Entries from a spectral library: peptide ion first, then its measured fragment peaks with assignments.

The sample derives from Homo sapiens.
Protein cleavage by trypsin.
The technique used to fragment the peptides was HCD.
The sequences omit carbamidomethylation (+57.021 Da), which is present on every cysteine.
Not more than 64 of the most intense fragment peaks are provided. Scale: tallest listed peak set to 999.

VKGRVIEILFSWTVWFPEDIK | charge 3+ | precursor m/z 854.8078
- 601.319 [999] <y5>
- 934.466 [794] <y7>
- 748.386 [549] <y6>
- 1134.582 [350] <y9>
- 1033.535 [346] <y8>
- 159.092 [324] <imm. W>
- 1008.655 [250] <b9>
- 342.129 [227] <int PED>
- 895.572 [217] <b8>
- 130.065 [203]
- 504.831 [188] <b9^2+>
- 1155.723 [176] <b10>
- 756.439 [175] <b13-18^2+>
- 782.487 [159] <b7>
- 120.081 [156] <imm. F>
- 621.882 [148] <b11^2+>
- 260.197 [147] <y2>
- 448.289 [135] <b8^2+>
- 578.366 [134] <b10^2+>
- 1242.757 [117] <b11>
- 455.214 [112] <int PEDI>
- 1224.746 [109] <b11-18>
- 805.973 [94] <b14-18^2+>
- 1407.687 [93] <y11>
- 765.445 [90] <b13^2+>
- 1320.663 [83] <y10>
- 489.197 [82] <int FPED>
- 375.223 [81] <y3>
- 490.834 [76]
- 700.921 [71]
- 427.218 [69]
- 612.876 [68] <b11-18^2+>
- 129.102 [66] <y1-18>
- 357.155 [65] <int SWT-18>
- 274.119 [63] <int SW>
- 1382.819 [58]
- 147.113 [56] <y1>
- 691.913 [56]
- 521.824 [56]
- 434.291 [55]
- 603.319 [54]
- 980.663 [54] <a9>
- 714.921 [53] <b12^2+>
- 583.309 [50] <y5-18>
- 814.980 [48] <b14^2+>
- 653.447 [47] <b6>
- 705.915 [46] <b12-18^2+>
- 788.355 [46]
- 730.378 [44] <y6-18>
- 233.165 [42]
- 1127.729 [42] <a10>
- 173.128 [41]
- 1042.640 [41]
- 246.125 [41] <int SW-28>
- 565.347 [40]
- 375.167 [40] <int SWT>
- 683.917 [40]
- 1428.846 [40] <b12>
- 574.284 [38]
- 982.054 [37]
- 564.369 [37]
- 286.155 [36] <int VW>
- 391.747 [35] <b7^2+>
- 886.023 [35]
Confidence: 99%